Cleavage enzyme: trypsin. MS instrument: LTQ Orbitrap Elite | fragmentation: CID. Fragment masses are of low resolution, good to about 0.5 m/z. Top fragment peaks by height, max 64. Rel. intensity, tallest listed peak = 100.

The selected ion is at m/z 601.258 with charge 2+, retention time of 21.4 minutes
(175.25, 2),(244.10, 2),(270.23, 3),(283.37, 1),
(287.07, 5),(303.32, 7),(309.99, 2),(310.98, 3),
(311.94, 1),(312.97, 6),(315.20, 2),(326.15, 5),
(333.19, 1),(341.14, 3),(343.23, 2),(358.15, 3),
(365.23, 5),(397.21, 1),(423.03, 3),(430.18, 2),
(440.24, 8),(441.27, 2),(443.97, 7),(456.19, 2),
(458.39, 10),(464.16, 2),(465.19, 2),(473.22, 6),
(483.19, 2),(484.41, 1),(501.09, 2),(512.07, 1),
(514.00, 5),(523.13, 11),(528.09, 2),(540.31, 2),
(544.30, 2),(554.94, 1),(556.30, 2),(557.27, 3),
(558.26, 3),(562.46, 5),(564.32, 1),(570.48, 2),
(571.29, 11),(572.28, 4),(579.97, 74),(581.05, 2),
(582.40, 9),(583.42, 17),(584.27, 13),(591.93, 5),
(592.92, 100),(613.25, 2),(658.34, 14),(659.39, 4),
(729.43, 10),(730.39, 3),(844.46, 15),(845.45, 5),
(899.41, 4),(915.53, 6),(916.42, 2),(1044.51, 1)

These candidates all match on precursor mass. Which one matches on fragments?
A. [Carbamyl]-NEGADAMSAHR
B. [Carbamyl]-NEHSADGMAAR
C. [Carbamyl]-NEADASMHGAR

C = [Carbamyl]-NEADASMHGAR. Count the b and y ions that match: 9 for A, 9 for B and 19 for C.

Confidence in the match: fairly confident
What each peak is: 844.46 (y8), 658.34 (y6), 571.29 (y5), 523.13 (y10^2), 729.43 (y7), 458.39 (y9^2), 440.24 (y4), 303.32 (y3), 473.22 (b4), 915.53 (y9), 287.07 (b2), 365.23 (y7^2), 845.45 (y8 M+1), 659.39 (y6 M+1), 572.28 (y5 M+1), 899.41 (b8), 730.39 (y7 M+1), 358.15 (b3), 270.23 (b2-17), 341.14 (b3-17), 916.42 (y9 M+1), 544.30 (b5), 441.27 (y4 M+1)